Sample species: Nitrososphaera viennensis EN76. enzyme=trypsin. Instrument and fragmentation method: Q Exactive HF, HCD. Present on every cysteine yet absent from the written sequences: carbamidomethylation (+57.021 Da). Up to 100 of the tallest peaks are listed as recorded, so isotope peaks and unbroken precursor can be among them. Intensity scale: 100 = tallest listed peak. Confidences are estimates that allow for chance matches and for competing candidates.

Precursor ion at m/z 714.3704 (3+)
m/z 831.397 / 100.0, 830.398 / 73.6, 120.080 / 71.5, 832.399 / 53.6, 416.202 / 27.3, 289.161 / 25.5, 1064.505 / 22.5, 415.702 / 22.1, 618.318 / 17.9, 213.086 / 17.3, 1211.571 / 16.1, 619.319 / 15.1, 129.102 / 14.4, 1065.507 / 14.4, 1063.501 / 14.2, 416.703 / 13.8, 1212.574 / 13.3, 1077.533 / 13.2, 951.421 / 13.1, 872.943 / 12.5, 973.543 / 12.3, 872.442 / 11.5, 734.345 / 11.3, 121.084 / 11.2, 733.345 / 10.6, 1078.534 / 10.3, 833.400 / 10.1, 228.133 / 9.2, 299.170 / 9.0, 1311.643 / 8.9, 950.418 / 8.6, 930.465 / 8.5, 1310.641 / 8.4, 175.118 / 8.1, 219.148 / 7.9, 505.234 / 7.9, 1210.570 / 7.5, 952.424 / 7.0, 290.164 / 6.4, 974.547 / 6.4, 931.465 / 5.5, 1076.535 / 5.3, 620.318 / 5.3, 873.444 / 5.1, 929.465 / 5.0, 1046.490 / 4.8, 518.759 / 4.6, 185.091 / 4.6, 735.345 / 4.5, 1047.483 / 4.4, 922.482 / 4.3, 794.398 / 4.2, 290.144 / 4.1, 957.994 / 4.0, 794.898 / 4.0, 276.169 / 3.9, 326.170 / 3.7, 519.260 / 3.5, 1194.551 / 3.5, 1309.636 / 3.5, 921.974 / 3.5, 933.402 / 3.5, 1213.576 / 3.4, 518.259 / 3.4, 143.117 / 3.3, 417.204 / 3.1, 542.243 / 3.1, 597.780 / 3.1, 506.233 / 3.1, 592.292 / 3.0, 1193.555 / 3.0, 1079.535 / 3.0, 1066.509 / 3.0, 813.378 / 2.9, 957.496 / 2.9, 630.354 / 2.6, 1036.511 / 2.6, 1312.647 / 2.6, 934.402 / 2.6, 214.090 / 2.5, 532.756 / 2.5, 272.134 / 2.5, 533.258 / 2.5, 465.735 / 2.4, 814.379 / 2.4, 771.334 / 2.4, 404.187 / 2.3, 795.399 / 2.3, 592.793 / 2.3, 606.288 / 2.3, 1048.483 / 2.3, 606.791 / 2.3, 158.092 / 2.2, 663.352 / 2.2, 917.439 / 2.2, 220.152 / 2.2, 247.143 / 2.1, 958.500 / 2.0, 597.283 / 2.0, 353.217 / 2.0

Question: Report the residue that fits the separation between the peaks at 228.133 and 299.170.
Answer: The spacing of 71.037 matches alanine (A), whose residue mass is 71.037.

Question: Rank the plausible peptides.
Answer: INAVGVFDGGTHPFVGPVTTR 0.99

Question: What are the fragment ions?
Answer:
175.12 → y1
630.35 → y6
973.54 → y9
663.35 → y13^2
794.40 → y15^2
872.44 → y17^2
921.97 → y18^2
957.50 → y19^2
228.13 → b2
299.17 → b3
930.47 → b10
158.09 → y1-NH3
353.22 → internal VGPV
120.08 → F immonium
121.08 → F immonium 13C
794.90 → y15^2 13C
795.40 → y15^2 13C2
872.94 → y17^2 13C
873.44 → y17^2 13C2
922.48 → y18^2 13C
931.47 → b10 13C
957.99 → y19^2 13C
958.50 → y19^2 13C2
974.55 → y9 13C
Likely also present: FKETGDNTGIFVPDITDNR (3+), giving b2 276.17, y2 289.16, y3 404.19, y4 505.23, y5 618.32, y6 733.35, y7 830.40, y8 929.47, b9 950.42, b10 1063.50, y9 1076.54, b11 1210.57, b12 1309.64